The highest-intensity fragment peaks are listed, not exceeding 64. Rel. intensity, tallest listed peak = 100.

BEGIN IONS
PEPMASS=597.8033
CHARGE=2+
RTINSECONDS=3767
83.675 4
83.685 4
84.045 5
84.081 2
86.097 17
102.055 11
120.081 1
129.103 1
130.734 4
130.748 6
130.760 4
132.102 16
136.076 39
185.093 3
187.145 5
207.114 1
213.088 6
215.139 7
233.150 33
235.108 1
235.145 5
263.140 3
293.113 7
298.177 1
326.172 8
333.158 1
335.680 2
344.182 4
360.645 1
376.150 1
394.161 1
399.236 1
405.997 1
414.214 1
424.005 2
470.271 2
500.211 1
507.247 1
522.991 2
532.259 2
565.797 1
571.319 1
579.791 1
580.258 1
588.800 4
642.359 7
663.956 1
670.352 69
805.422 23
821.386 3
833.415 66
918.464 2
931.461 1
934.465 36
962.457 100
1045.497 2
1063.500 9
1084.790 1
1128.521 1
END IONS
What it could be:
  REIAEAYETL | firm
Modifications: none | Formula: C52H83N13O19 | Calculated mass: 1193.5928 Da | Precursor mass error: -0.6 ppm | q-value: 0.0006 | Protein's organism: Homo sapiens | Measured neutral mass: 1193.592 Da
Annotation: y1 132.102 | y2 233.150 | b3 399.236 | b4 470.271 | b6 670.352 | b6^2+ 335.680 | b7 833.415 | b8 962.457 | b9 1063.500 | b9^2+ 532.259 | y2-H2O 215.139 | y3-H2O 344.182 | y4-H2O 507.247 | b9-H2O 1045.497 | a6 642.359 | a7 805.422 | a8 934.465 | p-H2O^2+ 588.800 | internal AY-CO 207.114 | internal AY 235.108 | internal YE 293.113 | internal YET-H2O 376.150 | internal YET 394.161 | immonium E-H2O 84.045 | immonium L/I 86.097 | immonium E 102.055 | immonium Y 136.076

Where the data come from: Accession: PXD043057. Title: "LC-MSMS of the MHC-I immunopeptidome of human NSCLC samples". Sample origin: Homo sapiens. Conditions of this sample: material: lung tumor tissue; clinical group: non-small cell lung carcinoma; extract: MHC class I immunoprecipitation (W6/32), eluted peptides. The spectra come from peptides that were not subjected to protease digestion. The spectra were recorded on orbitrap.